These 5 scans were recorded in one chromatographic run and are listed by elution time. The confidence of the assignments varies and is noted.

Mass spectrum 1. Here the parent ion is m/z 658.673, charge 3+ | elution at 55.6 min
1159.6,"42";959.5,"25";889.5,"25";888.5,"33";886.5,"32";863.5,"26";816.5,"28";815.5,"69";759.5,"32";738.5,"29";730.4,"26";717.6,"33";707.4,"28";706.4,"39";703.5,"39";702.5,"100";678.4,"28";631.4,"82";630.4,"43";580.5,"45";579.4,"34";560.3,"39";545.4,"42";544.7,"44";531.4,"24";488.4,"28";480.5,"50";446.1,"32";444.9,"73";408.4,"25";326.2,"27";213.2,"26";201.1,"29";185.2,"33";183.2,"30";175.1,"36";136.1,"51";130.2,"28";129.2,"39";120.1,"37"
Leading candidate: (+57.02)-M(+15.99)RVAVEEAEALAASNLAR
Reliability: low, 55%
Peak labels: 175.1 y1 | 560.3 y5 | 631.4 y6 | 702.5 y7 | 815.5 y8 | 408.4 y8 2+ | 886.5 y9 | 531.4 b4 | 630.4 b5 | 759.5 b6 | 888.5 b7 | 444.9 b7 2+ | 959.5 b8 | 480.5 b8 2+ | 544.7 b9 2+ | 1159.6 b10 | 580.5 b10 2+ | 703.5 y7 iso1 | 816.5 y8 iso1

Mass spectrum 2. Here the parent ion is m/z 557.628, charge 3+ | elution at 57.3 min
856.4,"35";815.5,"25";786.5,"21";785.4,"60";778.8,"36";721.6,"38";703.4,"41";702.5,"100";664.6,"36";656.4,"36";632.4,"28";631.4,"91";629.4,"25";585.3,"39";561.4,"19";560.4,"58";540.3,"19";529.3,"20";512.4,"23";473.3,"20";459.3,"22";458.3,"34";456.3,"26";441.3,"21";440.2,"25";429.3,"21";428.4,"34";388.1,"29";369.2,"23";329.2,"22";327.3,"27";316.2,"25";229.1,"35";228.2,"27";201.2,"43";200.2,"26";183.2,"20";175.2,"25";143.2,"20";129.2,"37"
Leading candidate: (+57.02)-VAVEEAEALAASNLAR
Reliability: medium, 70%
Peak labels: 175.2 y1 | 473.3 y4 | 560.4 y5 | 631.4 y6 | 316.2 y6 2+ | 702.5 y7 | 815.5 y8 | 228.2 b2 | 327.3 b3 | 456.3 b4 | 585.3 b5 | 656.4 b6 | 785.4 b7 | 856.4 b8 | 129.2 a1 | 200.2 a2 | 561.4 y5 iso1 | 632.4 y6 iso1 | 703.4 y7 iso1 | 786.5 b7 iso1

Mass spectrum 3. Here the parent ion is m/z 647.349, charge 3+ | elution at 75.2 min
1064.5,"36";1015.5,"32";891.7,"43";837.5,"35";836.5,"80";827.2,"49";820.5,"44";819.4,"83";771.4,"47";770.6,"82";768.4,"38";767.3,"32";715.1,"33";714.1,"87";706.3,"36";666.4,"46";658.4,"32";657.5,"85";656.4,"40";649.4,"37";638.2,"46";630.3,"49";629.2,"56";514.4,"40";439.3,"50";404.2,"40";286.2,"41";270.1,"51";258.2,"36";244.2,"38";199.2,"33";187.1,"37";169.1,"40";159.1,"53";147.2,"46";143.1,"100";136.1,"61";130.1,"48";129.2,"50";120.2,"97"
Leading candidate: GTELLLGVDALGLNIYEK and a sodium ion in place of a proton (+21.982 Da), position not fixed by the fragments
Reliability: fairly high, 90%
Peak labels: 147.2 y1 | 439.3 y3 | 666.4 y5 | 836.5 y7 | 657.5 y12 2+ | 714.1 y13 2+ | 770.6 y14 2+ | 827.2 y15 2+ | 891.7 y16 2+ | 159.1 b2 | 514.4 b5 | 638.2 b13 2+ | 129.2 y1-H2O | 270.1 b3-H2O | 136.1 Y immonium | 837.5 y7 iso1

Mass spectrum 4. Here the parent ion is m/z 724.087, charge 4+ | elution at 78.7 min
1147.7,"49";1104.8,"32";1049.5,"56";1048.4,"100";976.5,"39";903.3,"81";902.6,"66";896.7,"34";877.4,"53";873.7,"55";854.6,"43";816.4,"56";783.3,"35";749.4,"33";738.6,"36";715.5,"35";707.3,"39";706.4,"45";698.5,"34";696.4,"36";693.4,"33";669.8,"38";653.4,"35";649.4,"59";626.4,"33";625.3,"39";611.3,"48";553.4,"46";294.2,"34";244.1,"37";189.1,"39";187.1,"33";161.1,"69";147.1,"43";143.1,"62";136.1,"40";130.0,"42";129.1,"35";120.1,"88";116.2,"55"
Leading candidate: STSGNTHLGGEDFDN(+0.98)NVVDHFIELFK
Reliability: low, 40%
Alternative assignments: STSGNTHLGGEDFDNN(+0.98)VVDHFIELFK (very low, 30%); STSGN(+0.98)THLGGEDFDNNVVDHFIELFK (very low, 10%)
Peak labels (top candidate): 147.1 y1 | 294.2 y2 | 649.4 y5 | 1147.7 y9 | 738.6 y12 2+ | 854.6 y22 3+ | 902.6 y24 3+ | 189.1 b2 | 129.1 y1-H2O | 161.1 a2 | 873.7 y23 3+ or b17 2+ | 1048.4 y18 2+ or y8 | 120.1 F immonium

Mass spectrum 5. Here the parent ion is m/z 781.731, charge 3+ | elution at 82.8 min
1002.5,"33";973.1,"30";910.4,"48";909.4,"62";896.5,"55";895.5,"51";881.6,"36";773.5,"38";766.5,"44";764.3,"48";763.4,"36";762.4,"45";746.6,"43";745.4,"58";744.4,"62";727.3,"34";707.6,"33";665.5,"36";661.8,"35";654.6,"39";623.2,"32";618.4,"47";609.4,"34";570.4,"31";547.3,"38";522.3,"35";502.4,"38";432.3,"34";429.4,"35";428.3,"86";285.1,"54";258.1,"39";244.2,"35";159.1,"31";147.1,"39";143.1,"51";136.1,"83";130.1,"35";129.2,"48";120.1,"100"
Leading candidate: (+57.02)-INFDASGFIAGANIETYLLEK
Reliability: medium, 75%
Peak labels: 147.1 y1 | 502.4 y4 | 665.5 y5 | 766.5 y6 | 895.5 y7 | 661.8 y12 2+ | 285.1 b2 | 432.3 b3 | 618.4 b5 | 762.4 b7 | 909.4 b8 | 129.2 y1-H2O | 744.4 b7-H2O | 547.3 b10 2+ or b4 | 120.1 F immonium | 136.1 Y immonium

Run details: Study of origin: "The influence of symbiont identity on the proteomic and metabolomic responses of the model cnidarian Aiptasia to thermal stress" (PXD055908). Sample origin: Exaiptasia diaphana. Sample conditions: material: host tissue fraction (symbionts removed). Proteolytic enzyme: trypsin. Tandem mass spectra were obtained on Orbitrap Fusion Lumos by means of HCD fragmentation. Fragment tolerance: 0.5 m/z.